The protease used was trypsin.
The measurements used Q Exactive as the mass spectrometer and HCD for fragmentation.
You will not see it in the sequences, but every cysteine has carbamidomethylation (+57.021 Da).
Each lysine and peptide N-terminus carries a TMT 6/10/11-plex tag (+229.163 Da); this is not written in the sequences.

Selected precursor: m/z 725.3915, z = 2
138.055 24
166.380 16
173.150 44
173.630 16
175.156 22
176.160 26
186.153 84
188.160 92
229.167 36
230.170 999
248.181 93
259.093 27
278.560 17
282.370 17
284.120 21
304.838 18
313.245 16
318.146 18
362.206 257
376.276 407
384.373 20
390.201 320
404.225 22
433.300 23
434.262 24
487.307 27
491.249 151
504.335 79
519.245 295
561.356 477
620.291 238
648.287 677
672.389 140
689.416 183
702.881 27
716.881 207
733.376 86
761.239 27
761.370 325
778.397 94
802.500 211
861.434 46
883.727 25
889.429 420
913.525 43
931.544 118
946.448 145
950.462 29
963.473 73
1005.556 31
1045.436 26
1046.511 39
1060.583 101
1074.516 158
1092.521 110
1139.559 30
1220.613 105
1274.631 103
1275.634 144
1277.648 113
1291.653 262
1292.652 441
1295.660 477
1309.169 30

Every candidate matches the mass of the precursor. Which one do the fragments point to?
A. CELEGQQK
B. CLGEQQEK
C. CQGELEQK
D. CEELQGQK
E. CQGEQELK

Option D: CEELQGQK.

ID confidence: firm
Peak annotations:
intact tag: 230.17
internal EE: 259.09
a1: 362.21
y1: 376.28
b1: 390.20
y2-NH3: 487.31
a2: 491.25
y2: 504.34
b2: 519.25
y3: 561.36
a3: 620.29
b3: 648.29
y4-NH3: 672.39
y4: 689.42
precursor-NH3++: 716.88
a4: 733.38
b4: 761.37
y5: 802.50
a5: 861.43
b5: 889.43
y6-H2O: 913.53
y6: 931.54
b6: 946.45
a7: 1046.51
y7: 1060.58
b7: 1074.52